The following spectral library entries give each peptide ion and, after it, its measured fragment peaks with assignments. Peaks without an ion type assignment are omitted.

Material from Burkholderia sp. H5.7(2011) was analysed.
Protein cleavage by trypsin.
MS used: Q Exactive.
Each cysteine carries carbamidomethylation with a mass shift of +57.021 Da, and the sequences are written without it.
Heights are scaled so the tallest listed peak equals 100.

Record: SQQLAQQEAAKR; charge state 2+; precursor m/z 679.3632
101.072 34 Imm-Q
175.120 33 y1
216.098 77 b2
344.157 40 b3
457.243 16 b4
562.815 17 y10-H2O^2
563.308 12 y10-NH3^2
571.816 13 y10^2
702.390 17 y6
812.438 11 y7-H2O
830.448 44 y7
901.486 100 y8
1014.565 51 y9
1142.627 33 y10
How sure: 0.99

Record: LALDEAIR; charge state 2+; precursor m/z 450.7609
84.044 2 Imm-E-H2O
86.097 100 Imm-L/I
102.055 1 Imm-E
157.133 38 a2
158.092 1 y1-NH3
175.119 11 y1
185.128 24 b2
201.124 2 internal LD-CO
229.117 1 internal LD
271.174 1 y2-NH3
288.202 1 y2
359.239 5 y3
488.281 18 y4
603.307 28 y5
716.391 39 y6
787.429 21 y7
How sure: 0.99

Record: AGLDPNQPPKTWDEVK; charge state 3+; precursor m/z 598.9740
129.066 18 b2
129.102 29 y1-H2O
130.087 15 y1-NH3
143.118 34 internal GL-CO
147.113 26 y1
159.092 8 Imm-W
171.113 18 internal GL
184.108 6 internal PN-CO
201.124 11 internal LD-CO
212.103 39 internal PN
229.117 20 internal LD
242.150 20 b3
243.110 7 internal NQ
246.181 23 y2
286.139 18 internal GLD
323.208 7 internal PPK
340.162 46 internal PNQ
357.173 19 b4
375.224 7 y3
455.189 14 internal DPNQ
550.293 26 y9^2
605.320 7 y10-H2O^2
605.811 18 y10-NH3^2
671.345 11 y11^2
676.336 9 y5
711.359 14 y12-NH3^2
719.871 91 y12^2
725.363 8 internal PPKTWD
777.381 33 y6
862.439 6 y15^2
1002.527 23 y8
1081.570 7 y9-H2O
1099.581 100 y9
1210.615 9 y10-NH3
How sure: 0.99